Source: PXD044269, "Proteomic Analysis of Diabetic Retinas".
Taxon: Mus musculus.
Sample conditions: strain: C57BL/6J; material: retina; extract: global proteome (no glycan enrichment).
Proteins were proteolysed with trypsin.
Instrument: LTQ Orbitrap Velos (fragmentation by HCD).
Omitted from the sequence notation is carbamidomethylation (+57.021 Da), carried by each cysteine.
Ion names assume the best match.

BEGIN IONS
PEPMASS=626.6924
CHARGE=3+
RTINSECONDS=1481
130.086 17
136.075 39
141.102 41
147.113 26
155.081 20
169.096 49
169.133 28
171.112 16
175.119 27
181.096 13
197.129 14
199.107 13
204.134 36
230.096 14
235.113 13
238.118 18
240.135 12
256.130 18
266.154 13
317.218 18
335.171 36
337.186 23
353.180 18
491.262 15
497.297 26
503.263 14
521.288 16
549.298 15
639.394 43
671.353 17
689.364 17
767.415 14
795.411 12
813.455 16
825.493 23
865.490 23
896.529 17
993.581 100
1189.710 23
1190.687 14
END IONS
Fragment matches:
993.581,y10
169.096,b2
639.394,y6
141.102,a2
169.133,internal PV-CO
497.297,y10^2+
147.113,y1
337.186,b4
1189.710,y12
825.493,y8
155.081,internal PG
238.118,internal GPT-H2O
353.180,internal PGPT
256.130,internal GPT
130.086,y1-NH3
896.529,y9
689.364,b8
671.353,b8-H2O
171.112,internal PT-CO
491.262,b6
197.129,internal PV
181.096,internal PT-H2O
199.107,internal PT
266.154,b3
240.135,internal APA
Shortlist:
  PAPAPGPTPVPASVPRPAAK (confident, 99%)
Modified residues: none
Formula: C86H140N24O23
Error: +1.6 ppm
Intensity explained: 67%
Termini: one end was not made by the enzyme
Residues the ladder does not order: P1-A2, P5-G6, P7-T8, P9-V10, S13-V14, P15-A19